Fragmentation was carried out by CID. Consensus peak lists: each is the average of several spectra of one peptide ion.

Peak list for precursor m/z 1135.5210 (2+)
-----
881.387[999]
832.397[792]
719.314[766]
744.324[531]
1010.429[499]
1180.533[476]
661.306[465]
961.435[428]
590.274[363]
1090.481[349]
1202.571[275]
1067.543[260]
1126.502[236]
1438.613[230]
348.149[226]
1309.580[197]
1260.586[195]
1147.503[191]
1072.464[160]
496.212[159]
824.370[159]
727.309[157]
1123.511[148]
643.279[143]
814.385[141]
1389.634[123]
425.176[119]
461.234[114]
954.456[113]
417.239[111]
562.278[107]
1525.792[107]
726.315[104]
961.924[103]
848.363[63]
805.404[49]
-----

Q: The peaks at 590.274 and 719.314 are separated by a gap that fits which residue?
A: Gap 129.040: glutamate (E), residue mass 129.043.

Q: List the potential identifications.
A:
1) AFELEEIEEGLEGYDELER	near certain, 99%

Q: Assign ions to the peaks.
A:
- y3 +LER, 417.239
- y5 +DE, 661.306
- y6 +Y, 824.370
- y7 +G, 881.387
- y8 +E, 1010.429
- y9 +L, 1123.511
- y10 +G, 1180.533
- y11 +E, 1309.580
- y12 +E, 1438.613
- y16(2+), 961.924
- b3 +AFE, 348.149
- b4 +L, 461.234
- b5 +E, 590.274
- b6 +E, 719.314
- b7 +I, 832.397
- b8 +E, 961.435
- b9 +E, 1090.481
- b10 +G, 1147.503
- b11 +L, 1260.586
- b12 +E, 1389.634
- b7-H2O, 814.385
- b9-H2O, 1072.464
- a5, 562.278
- precursor-H2O(2+), 1126.502

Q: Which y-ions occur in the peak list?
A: y3, y5, y6, y7, y8, y9, y10, y11, y12 and y16.

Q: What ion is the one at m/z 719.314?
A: Peak at m/z 719.314, assigned b6: the first 6 residues (AFELEE), charge 1+.

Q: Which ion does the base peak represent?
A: The peak at m/z 881.387 comes from y7, that is, the last 7 residues (GYDELER), charge 1+.